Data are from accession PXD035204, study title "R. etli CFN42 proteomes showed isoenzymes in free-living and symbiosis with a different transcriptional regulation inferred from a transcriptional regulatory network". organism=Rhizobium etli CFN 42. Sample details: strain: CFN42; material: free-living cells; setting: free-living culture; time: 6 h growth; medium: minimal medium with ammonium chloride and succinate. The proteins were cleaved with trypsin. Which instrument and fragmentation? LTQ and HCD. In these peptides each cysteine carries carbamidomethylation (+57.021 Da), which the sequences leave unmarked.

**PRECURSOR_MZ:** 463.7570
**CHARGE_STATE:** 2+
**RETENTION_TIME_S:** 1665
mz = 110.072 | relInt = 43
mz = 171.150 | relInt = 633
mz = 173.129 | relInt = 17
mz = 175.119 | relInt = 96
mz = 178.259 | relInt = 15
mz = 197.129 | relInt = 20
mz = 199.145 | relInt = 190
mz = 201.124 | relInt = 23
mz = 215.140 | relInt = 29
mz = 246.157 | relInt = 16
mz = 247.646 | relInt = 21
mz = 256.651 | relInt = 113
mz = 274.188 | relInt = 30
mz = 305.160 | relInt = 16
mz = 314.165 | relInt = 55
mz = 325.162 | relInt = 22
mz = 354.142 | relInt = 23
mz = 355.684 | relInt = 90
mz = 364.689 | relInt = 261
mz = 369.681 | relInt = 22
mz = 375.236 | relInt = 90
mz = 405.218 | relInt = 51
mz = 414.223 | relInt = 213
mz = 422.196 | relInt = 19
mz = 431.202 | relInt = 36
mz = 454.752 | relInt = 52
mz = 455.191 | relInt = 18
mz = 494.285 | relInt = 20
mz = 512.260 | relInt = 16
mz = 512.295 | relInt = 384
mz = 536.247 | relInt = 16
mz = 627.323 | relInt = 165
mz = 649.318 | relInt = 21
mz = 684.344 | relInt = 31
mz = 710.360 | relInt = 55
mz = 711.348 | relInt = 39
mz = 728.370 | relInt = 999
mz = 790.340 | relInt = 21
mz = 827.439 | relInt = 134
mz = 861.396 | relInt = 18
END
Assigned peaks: 110.072 is imm H, 171.150 is a2, 173.129 is internal-VT-CO, 175.119 is y1, 199.145 is b2, 201.124 is internal-VT, 247.646 is y4-H2O++, 256.651 is y4++, 274.188 is y2, 305.160 is y5-H2O++, 314.165 is y5++, 354.142 is internal-TDH, 355.684 is y6-H2O++, 364.689 is y6++, 375.236 is y3, 405.218 is y7-H2O++, 414.223 is y7++, 454.752 is precursor-H2O++, 455.191 is internal-TDHT, 494.285 is y4-H2O, 512.295 is y4, 627.323 is y5, 710.360 is y6-H2O, 711.348 is y6-NH3, 728.370 is y6, 827.439 is y7
Shortlist:
- VVTDHTVR, probability 0.99
PTMs: none; Precursor error: +1.4 ppm; Intensity explained: 93%; Bonds covered: 7 of 7; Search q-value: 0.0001; From protein: Transcription-repair-coupling factor (mfd, Q2K8F7); Residues: 284-291; Taxon: Rhizobium etli; Precursor neutral mass: 925.499 Da; Stretches of unproven order: none